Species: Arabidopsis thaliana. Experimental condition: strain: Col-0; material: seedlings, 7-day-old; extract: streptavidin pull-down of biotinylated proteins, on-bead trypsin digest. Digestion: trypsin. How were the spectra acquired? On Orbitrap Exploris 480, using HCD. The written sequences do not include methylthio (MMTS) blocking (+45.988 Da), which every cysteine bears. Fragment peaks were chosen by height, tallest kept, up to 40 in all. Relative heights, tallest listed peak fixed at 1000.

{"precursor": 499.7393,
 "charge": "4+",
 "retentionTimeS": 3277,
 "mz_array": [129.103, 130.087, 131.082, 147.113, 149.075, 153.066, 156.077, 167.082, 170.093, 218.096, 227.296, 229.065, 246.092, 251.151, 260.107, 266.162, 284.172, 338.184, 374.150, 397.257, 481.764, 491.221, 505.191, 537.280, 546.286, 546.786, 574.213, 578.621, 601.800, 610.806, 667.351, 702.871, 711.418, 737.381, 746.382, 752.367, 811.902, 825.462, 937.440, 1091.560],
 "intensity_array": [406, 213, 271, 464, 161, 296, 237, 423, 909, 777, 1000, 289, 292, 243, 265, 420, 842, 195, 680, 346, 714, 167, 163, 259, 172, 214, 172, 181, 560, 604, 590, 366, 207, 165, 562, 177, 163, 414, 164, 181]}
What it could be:
* NMQMSALEEHNNSLLHK: 99%
Modifications: none | Theoretical neutral mass: 1994.9302 Da | Error: -1.1 ppm | Explained intensity: 72% | Backbone bonds with an ion: 13 of 16 | Precursor neutral mass: 1994.928 Da | Order taken from the database: N1-M2, N12-L14
Fragment annotation:
129.103: y1-H2O+
130.087: y1-NH3+
147.113: y1+
218.096: a2+
229.065: b2-NH3+
246.092: b2+
251.151: internal LH
260.107: internal MQ
266.162: y2-H2O+
284.172: y2+
374.150: b3+
397.257: y3+
481.764: y8++
505.191: b4+
537.280: y9-H2O++
546.286: y9++
546.786: y9++ 13C
574.213: b5-H2O+
601.800: y10-H2O++
610.806: y10++
667.351: y11++
702.871: y12++
711.418: y6+
737.381: y13-H2O++
746.382: y13++
811.902: y14++
825.462: y7+
1091.560: y9+